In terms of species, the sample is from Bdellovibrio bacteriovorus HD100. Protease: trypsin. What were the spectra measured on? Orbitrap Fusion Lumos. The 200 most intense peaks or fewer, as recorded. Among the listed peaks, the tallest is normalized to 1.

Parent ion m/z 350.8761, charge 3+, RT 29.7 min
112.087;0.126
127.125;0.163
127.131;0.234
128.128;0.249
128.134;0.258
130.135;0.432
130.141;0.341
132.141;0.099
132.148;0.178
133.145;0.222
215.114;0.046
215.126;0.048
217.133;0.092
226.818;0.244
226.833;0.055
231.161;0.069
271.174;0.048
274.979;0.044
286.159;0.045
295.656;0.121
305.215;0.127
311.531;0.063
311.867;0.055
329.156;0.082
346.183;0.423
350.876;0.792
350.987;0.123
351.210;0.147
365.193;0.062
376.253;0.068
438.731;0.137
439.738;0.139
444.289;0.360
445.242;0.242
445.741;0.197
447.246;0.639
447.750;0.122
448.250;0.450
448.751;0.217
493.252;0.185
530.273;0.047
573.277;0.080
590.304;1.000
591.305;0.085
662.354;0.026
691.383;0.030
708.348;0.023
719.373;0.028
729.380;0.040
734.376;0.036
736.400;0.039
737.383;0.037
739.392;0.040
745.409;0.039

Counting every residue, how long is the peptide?
It has 7 residues.

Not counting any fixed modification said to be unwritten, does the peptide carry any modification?
Yes: a TMTpro tag on the N-terminus.

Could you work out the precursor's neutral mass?
1049.606 Da. Working: subtract the proton mass 1.00728 from the m/z, then multiply by 3.

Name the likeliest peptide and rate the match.
[TMTpro]-RPFGGGR
Assignment confidence: 0.90

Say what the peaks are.
ion	m/z
Imm-R-NH3	112.087
reporter ion	127.125
reporter ion	127.131
reporter ion	128.128
reporter ion	128.134
reporter ion	130.135
reporter ion	130.141
reporter ion	132.141
reporter ion	132.148
reporter ion	133.145
y2-NH3	215.114
b1²⁺	231.161
b2-NH3²⁺	271.174
y6²⁺	295.656
cleaved tag	305.215
y4-NH3	329.156
y4	346.183
p³⁺	350.876
p³⁺ M+1	351.210
y5	493.252
y6-NH3	573.277
y6	590.304
y6 M+1	591.305